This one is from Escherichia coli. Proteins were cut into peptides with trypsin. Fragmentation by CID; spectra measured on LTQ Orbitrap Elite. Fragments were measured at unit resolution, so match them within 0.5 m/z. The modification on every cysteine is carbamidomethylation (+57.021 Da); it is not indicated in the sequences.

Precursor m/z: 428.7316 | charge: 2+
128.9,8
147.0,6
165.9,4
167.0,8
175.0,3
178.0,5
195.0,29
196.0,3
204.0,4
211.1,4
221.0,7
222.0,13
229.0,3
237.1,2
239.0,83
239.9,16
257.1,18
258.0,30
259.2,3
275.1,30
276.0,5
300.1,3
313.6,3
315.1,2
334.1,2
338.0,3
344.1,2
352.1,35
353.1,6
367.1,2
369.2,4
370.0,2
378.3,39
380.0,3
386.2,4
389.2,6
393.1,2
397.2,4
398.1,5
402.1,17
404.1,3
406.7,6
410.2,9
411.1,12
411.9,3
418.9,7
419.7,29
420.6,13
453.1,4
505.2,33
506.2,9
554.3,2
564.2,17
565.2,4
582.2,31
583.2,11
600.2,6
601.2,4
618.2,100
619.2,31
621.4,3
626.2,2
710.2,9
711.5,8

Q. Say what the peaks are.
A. 147.0 y_1; 275.1 y_2; 404.1 y_3; 505.2 y_4; 618.2 y_5; 378.3 y_6^2+; 239.0 b_2; 352.1 b_3; 453.1 b_4; 582.2 b_5; 710.2 b_6; 257.1 y_2-H2O; 258.0 y_2-NH3; 386.2 y_3-H2O; 600.2 y_5-H2O; 221.0 b_2-H2O; 222.0 b_2-NH3; 334.1 b_3-H2O; 564.2 b_5-H2O; 211.1 a_2; 419.7 prec-H2O^2+; 353.1 b_3 iso1; 506.2 y_4 iso1; 565.2 b_5-H2O iso1; 583.2 b_5 iso1; 619.2 y_5 iso1

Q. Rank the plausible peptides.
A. THLTEQK
Confidence in the match: 99%

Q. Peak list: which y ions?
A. y1, y2, y3, y4, y5 and y6.